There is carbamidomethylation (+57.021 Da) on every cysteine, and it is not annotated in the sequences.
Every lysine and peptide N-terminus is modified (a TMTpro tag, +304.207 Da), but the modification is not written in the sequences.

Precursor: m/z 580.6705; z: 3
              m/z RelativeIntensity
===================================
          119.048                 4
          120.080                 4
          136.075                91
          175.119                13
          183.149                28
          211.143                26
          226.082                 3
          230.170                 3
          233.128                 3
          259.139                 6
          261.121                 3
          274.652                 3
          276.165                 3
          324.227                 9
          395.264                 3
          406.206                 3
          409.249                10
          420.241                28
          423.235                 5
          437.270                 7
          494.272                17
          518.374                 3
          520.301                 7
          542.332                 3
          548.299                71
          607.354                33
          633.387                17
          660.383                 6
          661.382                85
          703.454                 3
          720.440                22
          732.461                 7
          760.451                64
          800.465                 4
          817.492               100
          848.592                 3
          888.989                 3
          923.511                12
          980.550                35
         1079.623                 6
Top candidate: DQLVYPLLAFTR
Confidence: near certain
Mods: only the fixed ones
Elemental formula: C76[13C]7H131N17[15N]2O21
Theoretical neutral mass: 1738.9942 Da
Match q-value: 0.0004
From protein: F-box only protein 7 (FBXO7, Q9Y3I1)
Location: 310-321
Assignments:
m/z 120.080: imm. F
m/z 136.075: imm. Y
m/z 175.119: y1
m/z 183.149: int PL-28
m/z 211.143: int PL
m/z 233.128: int YP-28
m/z 259.139: y2-17
m/z 261.121: int YP
m/z 276.165: y2
m/z 324.227: int PLL
m/z 395.264: int PLLA
m/z 406.206: y3-17
m/z 409.249: y7^2+
m/z 420.241: b1
m/z 423.235: y3
m/z 494.272: y4
m/z 520.301: a2
m/z 542.332: int PLLAF
m/z 548.299: b2
m/z 607.354: y5
m/z 633.387: a3
m/z 661.382: b3
m/z 720.440: y6
m/z 732.461: a4
m/z 760.451: b4
m/z 800.465: y7-17
m/z 817.492: y7
m/z 923.511: b5
m/z 980.550: y8
m/z 1079.623: y9

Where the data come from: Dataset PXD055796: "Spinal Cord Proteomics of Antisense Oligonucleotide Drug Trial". Source organism: Homo sapiens. Sample conditions: run type: fraction series; material: spinal cord tissue; extract: high-pH reversed-phase peptide fraction; fraction: 28. Protease for the digest: trypsin. The spectra come from Orbitrap Astral, and fragmentation was by HCD.